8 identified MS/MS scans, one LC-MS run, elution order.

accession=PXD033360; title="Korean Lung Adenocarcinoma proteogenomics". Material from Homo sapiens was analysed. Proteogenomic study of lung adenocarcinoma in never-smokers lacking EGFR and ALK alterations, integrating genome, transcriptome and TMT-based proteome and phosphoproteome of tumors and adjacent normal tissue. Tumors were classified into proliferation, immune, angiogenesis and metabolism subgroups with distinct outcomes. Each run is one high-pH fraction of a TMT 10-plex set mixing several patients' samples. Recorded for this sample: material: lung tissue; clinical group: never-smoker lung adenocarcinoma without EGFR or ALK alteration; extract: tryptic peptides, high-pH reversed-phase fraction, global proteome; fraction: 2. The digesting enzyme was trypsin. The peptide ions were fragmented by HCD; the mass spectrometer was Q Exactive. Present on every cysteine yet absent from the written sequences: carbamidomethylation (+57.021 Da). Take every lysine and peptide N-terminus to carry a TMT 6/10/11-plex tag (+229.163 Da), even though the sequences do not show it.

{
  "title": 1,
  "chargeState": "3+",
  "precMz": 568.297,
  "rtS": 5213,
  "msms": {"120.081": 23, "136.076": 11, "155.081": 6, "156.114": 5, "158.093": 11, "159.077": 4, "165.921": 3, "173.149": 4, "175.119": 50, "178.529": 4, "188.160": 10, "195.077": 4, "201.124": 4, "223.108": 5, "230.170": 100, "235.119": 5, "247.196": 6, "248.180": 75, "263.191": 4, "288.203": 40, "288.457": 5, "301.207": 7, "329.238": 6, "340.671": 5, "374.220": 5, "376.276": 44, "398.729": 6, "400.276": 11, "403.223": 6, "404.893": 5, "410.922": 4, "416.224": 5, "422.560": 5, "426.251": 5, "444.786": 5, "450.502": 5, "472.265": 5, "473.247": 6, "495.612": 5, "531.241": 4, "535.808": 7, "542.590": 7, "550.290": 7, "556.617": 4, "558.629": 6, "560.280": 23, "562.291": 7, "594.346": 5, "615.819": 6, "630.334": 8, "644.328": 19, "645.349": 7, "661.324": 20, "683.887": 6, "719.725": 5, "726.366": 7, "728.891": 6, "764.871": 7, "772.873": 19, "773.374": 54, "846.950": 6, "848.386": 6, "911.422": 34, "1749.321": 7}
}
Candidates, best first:
1) AFSSR(+14.02)SYTSGPGSR (0.85)
Chemical formula: C70[13C]4H116N21[15N]O24 | Organism: Homo sapiens
Peak assignments: intact tag = 230.170, y1 = 175.119, y9 = 911.422, y6 = 560.280, F immonium = 120.081, y7 = 661.324, b10++ = 644.328, y1-NH3 = 158.093, Y immonium = 136.076, p-H2O+++ = 562.291, b1 = 301.207, b9++ = 615.819, y5 = 473.247, y4 = 416.224

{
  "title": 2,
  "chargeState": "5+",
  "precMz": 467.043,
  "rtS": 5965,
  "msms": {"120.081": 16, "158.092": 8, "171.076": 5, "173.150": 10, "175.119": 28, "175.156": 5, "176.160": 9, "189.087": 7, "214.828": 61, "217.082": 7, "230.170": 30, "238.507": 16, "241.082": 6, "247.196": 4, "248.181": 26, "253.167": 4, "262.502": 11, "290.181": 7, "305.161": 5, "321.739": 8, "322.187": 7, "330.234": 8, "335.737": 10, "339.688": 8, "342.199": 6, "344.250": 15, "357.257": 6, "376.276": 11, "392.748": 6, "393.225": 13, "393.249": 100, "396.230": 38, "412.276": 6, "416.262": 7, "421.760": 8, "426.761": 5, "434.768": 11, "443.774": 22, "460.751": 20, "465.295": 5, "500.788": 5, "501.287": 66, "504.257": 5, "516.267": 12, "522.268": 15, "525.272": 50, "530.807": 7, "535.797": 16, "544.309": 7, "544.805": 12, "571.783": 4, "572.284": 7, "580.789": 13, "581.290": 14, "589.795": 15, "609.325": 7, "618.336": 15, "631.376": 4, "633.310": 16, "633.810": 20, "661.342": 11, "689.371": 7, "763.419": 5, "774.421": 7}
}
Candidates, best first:
1) M(+15.99)KDTDSEEEIREAFR via the M+1 peak (0.90)
Chemical formula: C92[13C]8H162N24[15N]2O35S | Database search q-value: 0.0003 | Organism: Homo sapiens
Peak assignments: y8++ = 525.272, y6++ = 396.230, intact tag = 230.170, y1 = 175.119, y7++ = 460.751, y10++ M+1 = 633.810, y10++ = 633.310, F immonium = 120.081, y9++ = 589.795, y4 = 522.268, y9-H2O++ M+1 = 581.290, y9-H2O++ = 580.789, y3 = 393.225, y8-H2O++ = 516.267, y5-NH3 = 661.342, y1-NH3 = 158.092, y5++ = 339.688, int(KDTD) = 689.371, y2 = 322.187, y6-NH3 = 774.421, y2-NH3 = 305.161, y4-H2O = 504.257

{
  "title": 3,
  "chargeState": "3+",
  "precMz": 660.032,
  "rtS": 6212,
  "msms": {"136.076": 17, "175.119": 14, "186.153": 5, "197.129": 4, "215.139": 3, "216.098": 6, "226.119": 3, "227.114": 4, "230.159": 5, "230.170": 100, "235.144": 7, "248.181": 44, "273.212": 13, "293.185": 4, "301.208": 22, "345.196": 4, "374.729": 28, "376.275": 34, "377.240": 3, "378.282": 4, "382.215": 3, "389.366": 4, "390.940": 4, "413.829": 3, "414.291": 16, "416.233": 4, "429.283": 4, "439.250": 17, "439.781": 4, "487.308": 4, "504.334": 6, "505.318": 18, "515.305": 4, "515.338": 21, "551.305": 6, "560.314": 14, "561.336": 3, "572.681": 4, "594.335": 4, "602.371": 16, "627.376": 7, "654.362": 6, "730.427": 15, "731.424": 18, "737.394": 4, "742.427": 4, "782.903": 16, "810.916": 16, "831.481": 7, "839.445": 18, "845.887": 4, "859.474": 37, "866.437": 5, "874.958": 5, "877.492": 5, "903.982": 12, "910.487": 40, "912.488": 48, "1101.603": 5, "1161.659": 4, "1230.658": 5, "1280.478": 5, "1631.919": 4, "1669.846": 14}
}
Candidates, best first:
1) ALTSQELEESREK (0.99)
Chemical formula: C78[13C]8H146N20[15N]2O30 | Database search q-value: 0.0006 | Organism: Homo sapiens
Peak assignments: intact tag = 230.170, b6 = 859.474, y1 = 376.275, y4++ = 374.729, b1 = 301.208, b3 = 515.338, y2 = 505.318, y12++ = 839.445, y4-NH3 = 731.424, y5++ = 439.250, y11++ = 782.903, b2 = 414.291, b4 = 602.371, b5 = 730.427, y7++ = 560.314, a1 = 273.212, a6 = 831.481, int(SQ) = 216.098, y7-H2O++ = 551.305, p-NH3+++ = 654.362, y5 = 877.492, b8 = 1101.603, y2-H2O = 487.308, b11++ = 737.394, int(LT-H2O) = 197.129, int(LT) = 215.139

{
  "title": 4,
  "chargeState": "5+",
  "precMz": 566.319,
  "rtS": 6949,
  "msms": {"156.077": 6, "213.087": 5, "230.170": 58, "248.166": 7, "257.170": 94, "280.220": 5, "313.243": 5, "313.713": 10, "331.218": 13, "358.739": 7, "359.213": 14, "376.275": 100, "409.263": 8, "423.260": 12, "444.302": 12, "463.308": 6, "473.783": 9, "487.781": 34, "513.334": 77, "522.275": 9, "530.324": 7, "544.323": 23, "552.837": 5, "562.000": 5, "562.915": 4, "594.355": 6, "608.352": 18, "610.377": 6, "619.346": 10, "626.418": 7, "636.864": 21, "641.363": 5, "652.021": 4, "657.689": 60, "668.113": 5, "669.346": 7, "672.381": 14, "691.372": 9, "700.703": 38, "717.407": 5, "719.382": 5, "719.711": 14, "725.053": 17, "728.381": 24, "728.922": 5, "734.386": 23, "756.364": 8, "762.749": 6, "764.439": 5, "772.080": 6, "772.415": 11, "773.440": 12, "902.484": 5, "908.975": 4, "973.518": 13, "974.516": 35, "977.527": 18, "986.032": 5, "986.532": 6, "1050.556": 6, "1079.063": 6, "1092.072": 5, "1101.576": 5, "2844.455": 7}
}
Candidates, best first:
1) KEEELQGALARGDDETLHK via the M+1 peak (0.99)
Chemical formula: C113[13C]12H207N30[15N]3O40 | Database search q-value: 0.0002 | Organism: Homo sapiens
Peak assignments: y1 = 376.275, y2++ = 257.170, y2 = 513.334, b14+++ = 657.689, intact tag = 230.170, b15+++ = 700.703, b4++ = 487.781, b5++ = 544.323, b16+++ = 734.386, b7++ = 636.864, b6++ = 608.352, b8++ = 672.381, b3++ = 423.260, b17+++ M+1 = 772.415, y3++ = 313.713, b13+++ = 619.346, b2++ = 358.739, y3 = 626.418, b15++ = 1050.556, b14++ M+1 = 986.532, b17+++ = 772.080, b16-H2O++ = 1092.072, b9++ = 728.922, b11+++ = 562.000, b10++ = 764.439, b14++ = 986.032

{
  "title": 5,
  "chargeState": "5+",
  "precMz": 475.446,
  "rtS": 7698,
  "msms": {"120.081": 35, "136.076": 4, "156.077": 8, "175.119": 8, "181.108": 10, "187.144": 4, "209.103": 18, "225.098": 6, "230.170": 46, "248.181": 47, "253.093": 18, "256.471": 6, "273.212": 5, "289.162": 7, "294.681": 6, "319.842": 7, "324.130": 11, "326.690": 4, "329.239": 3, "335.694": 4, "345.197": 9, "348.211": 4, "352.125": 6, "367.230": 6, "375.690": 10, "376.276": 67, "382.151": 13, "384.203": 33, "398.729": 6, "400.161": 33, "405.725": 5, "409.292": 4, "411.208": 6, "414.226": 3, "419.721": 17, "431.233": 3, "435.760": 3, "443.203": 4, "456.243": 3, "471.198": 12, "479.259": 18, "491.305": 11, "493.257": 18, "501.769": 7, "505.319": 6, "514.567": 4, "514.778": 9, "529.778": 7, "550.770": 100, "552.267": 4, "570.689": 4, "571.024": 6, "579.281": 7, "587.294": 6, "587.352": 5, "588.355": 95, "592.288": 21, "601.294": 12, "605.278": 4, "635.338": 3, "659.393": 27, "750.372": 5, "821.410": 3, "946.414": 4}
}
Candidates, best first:
1) HERDAFDTLFDHAPDK via the M+1 peak (0.99)
Chemical formula: C100[13C]8H160N26[15N]2O32 | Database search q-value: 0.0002 | Organism: Homo sapiens
Peak assignments: b7++ = 550.770, y3 = 588.355, y1 = 376.276, intact tag = 230.170, F immonium = 120.081, int(FDH) = 400.161, b4++ = 384.203, y4 = 659.393, b8-H2O++ = 592.288, int(HA) = 209.103, b6++ = 493.257, int(DH) = 253.093, b5++ = 419.721, b8++ = 601.294, int(FDHA) = 471.198, y2 = 491.305, int(DHA) = 324.130, b4-NH3++ = 375.690, int(HA-CO) = 181.108, y7++ = 529.778, y3++ = 294.681, b4+++ = 256.471, b1 = 367.230, b5-NH3++ = 411.208, int(DH-CO) = 225.098, y5++ = 398.729, b4-NH3 = 750.372, b3++ = 326.690, b5-NH3 = 821.410, y6++ = 456.243

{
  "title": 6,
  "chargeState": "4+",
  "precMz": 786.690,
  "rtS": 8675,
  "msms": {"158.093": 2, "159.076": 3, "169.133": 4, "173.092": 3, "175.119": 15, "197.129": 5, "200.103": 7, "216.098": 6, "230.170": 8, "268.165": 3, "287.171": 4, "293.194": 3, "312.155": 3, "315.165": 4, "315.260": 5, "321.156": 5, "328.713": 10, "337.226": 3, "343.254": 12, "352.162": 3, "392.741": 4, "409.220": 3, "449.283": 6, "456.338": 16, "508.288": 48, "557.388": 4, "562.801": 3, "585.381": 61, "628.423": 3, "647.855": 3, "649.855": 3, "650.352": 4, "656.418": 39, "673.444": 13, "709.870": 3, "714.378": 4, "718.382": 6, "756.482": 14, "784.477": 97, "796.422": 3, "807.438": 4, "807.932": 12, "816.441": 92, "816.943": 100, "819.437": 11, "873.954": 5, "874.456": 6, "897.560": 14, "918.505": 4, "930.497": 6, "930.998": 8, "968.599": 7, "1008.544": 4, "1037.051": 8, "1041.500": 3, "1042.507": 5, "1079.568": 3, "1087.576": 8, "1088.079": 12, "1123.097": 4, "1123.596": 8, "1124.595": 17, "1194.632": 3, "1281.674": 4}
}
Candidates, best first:
1) LLEAQIATGGVIDPVHSHRVPVDVAYR via the M+2 peak (0.99)
Chemical formula: C138[13C]4H230N39[15N]O40 | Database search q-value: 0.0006
Peak assignments: y14++ M+1 = 816.943, b5 = 784.477, y14++ = 816.441, b3 = 585.381, y4 = 508.288, b4 = 656.418, b2 = 456.338, y1 = 175.119, a5 = 756.482, b6 = 897.560, b1 = 343.254, y20++ M+1 = 1088.079, y14-NH3++ = 807.932, y7 = 819.437, y19++ = 1037.051, intact tag = 230.170, y20++ = 1087.576, y21++ M+1 = 1123.596, y16++ M+1 = 930.998, b7 = 968.599, int(AQ) = 200.103, int(TGG) = 216.098, y12++ = 718.382, y15++ M+1 = 874.456, y16++ = 930.497, y2-NH3 = 321.156, y15++ = 873.954, a1 = 315.260, int(PV) = 197.129, y18++ = 1008.544, y14-H2O++ = 807.438, y8 = 918.505, a3 = 557.388, int(TGGV) = 315.165, int(PVHSHR) = 714.378, y21++ = 1123.097, y11++ M+1 = 650.352, int(PV-CO) = 169.133, y11-NH3 = 1281.674, a4 = 628.423, y3 = 409.220, y11++ = 649.855, y12-NH3++ = 709.870, y10-NH3 = 1194.632, int(TG) = 159.076, int(AT) = 173.092, int(DPV) = 312.155, y1-NH3 = 158.093

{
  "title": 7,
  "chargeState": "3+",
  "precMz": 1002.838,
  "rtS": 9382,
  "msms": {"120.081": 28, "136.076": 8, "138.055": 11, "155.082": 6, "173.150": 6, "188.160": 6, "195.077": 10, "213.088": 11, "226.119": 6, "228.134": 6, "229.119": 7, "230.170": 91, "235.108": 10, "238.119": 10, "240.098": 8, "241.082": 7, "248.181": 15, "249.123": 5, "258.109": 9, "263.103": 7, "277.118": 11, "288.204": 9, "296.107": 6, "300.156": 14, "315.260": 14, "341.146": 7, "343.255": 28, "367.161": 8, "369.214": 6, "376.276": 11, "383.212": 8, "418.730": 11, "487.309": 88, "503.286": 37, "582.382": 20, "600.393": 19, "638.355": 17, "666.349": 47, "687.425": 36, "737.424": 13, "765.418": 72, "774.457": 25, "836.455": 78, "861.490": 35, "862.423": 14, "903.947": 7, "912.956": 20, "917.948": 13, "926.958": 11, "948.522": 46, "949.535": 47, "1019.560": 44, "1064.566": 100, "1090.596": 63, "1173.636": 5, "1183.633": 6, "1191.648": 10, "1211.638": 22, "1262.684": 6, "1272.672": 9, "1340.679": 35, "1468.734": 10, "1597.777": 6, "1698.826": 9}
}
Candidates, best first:
1) LCYVALDFEQEM(+15.99)ATAASSSSLE(-18.01)K (0.90)
Chemical formula: C125[13C]8H210N28[15N]2O44S2 | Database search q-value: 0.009
Peak assignments: b7 = 1064.566, intact tag = 230.170, y2 = 487.309, b5 = 836.455, b4 = 765.418, y9 = 1090.596, b6 = 949.535, b3 = 666.349, y7 = 948.522, y8 = 1019.560, b2 = 503.286, y4 = 687.425, y6 = 861.490, b9 = 1340.679, b1 = 343.255, F immonium = 120.081, y5 = 774.457, b8 = 1211.638, y3-H2O = 582.382, y3 = 600.393, a3 = 638.355, a1 = 315.260, int(ALD) = 300.156, a4 = 737.424, y1 = 376.276, int(FE) = 277.118, y10 = 1191.648, int(DF-CO) = 235.108, b10 = 1468.734, int(EQ) = 258.109, int(EQ-H2O) = 240.098, Y immonium = 136.076, int(DF) = 263.103, int(LD) = 229.119, b11 = 1597.777, y11 = 1262.684, a8 = 1183.633, y10-H2O = 1173.636, int(FE-CO) = 249.123

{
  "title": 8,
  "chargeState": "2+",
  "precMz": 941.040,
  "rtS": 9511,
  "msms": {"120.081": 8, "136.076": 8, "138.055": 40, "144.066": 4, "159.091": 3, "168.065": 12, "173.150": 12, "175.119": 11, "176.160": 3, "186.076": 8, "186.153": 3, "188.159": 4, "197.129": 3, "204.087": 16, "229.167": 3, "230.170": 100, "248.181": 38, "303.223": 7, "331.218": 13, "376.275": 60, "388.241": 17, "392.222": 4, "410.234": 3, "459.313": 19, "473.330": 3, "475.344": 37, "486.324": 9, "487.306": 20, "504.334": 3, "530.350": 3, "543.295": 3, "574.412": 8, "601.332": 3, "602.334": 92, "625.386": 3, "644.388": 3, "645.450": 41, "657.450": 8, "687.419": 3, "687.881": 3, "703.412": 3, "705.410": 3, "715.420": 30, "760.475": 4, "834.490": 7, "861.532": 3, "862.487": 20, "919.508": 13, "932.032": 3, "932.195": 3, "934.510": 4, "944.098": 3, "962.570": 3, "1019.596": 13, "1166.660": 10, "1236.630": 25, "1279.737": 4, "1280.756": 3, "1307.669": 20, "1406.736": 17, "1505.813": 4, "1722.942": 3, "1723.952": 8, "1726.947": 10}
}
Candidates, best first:
1) TGVDLFGTTDAVVK (0.99)
Chemical formula: C79[13C]8H143N17[15N]2O26 | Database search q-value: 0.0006 | Organism: Homo sapiens
Peak assignments: intact tag = 230.170, b4 = 602.334, y1 = 376.275, y4 = 645.450, y2 = 475.344, b5 = 715.420, b10 = 1236.630, b6 = 862.487, b11 = 1307.669, b3 = 487.306, a3 = 459.313, b2 = 388.241, b12 = 1406.736, b1 = 331.218, y8 = 1019.596, b7 = 919.508, y9 = 1166.660, y3 = 574.412, F immonium = 120.081, a1 = 303.223, a6 = 834.490, y10 = 1279.737, y5 = 760.475, b13 = 1505.813, y7 = 962.570, p-H2O++ = 932.032, a5 = 687.419, y6 = 861.532